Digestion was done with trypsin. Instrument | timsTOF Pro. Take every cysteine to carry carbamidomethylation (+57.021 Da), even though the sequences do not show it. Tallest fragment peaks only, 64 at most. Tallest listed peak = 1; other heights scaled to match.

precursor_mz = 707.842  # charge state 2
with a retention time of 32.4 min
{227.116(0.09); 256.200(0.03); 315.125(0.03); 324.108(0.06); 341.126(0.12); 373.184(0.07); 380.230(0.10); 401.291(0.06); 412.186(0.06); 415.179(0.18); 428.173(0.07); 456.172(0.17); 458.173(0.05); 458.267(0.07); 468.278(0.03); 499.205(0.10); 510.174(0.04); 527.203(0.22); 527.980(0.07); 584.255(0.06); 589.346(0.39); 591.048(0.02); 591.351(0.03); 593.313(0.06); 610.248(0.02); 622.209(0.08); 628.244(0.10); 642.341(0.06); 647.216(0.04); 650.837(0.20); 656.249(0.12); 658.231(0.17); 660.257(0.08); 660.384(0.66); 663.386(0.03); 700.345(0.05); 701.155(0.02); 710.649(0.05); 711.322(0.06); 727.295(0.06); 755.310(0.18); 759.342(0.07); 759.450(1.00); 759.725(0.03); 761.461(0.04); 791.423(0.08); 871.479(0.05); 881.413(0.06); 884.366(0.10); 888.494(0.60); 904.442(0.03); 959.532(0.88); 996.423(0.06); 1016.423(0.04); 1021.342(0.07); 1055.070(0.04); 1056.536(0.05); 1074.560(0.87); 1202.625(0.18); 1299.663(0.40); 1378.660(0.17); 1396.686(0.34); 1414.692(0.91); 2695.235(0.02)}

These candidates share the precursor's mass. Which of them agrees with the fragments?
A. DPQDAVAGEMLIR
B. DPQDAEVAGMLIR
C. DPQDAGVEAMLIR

B, namely DPQDAEVAGMLIR. How many b and y ions match? 8 for A, 14 for B and 8 for C.

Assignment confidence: 99%
Interpreted peaks:
* 401.291 = y3
* 589.346 = y5
* 660.384 = y6
* 759.450 = y7
* 380.230 = y7 2+
* 888.494 = y8
* 959.532 = y9
* 1074.560 = y10
* 1202.625 = y11
* 1299.663 = y12
* 456.172 = b4
* 527.203 = b5
* 656.249 = b6
* 755.310 = b7
* 871.479 = y8-NH3
* 1056.536 = y10-H2O
* 510.174 = b5-NH3
* 428.173 = a4
* 1414.692 = p
* 415.179 = int(DAEV)